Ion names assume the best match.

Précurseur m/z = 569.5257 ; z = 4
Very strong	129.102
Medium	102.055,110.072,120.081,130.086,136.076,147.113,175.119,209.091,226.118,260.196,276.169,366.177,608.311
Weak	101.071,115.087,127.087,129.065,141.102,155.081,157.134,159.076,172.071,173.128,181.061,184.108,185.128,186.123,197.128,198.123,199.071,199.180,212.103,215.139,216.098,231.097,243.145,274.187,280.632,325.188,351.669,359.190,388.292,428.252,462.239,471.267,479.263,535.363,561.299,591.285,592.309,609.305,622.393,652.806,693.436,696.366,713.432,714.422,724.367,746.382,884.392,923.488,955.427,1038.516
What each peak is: y1 +K 147.11; y2 +I 260.20; y3 +K 388.29; y4 +F 535.36; y5 +S 622.39; y6 +A 693.44; y8 +DD 923.49; y8^2 462.24; y9 +D 1038.52; b2 +NK 243.15; b6 608.31; y1-18 129.10; y1-17 130.09; b2-17 226.12; b6-17 591.29; internal PNI 325.19; internal PGPN 366.18; internal PGPNI 479.26; immonium E 102.06; immonium F 120.08
Peptide: NKPGPNIESGNEDDDASFKIK
Match confidence: confident
Chemical formula: C96H151N27O37
Calculated monoisotopic mass: 2274.0764 Da
Error: -1.2 ppm
Bond coverage: 10 of 20
Source protein: Eukaryotic translation initiation factor 5B (EIF5B, O60841)
Protein positions: 206-226
Neutral mass: 2274.074 Da
Residues whose order the peaks leave open: N1-K2, P3-N6, I7-E12

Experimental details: The sample derives from Homo sapiens. Experimental condition: material: peripheral blood mononuclear cells; treatment: inflammatory stimulation; extract: nuclear proteins; method: Q Exactive LC-MS/MS. The proteins had been digested by trypsin. Fragmentation used: HCD.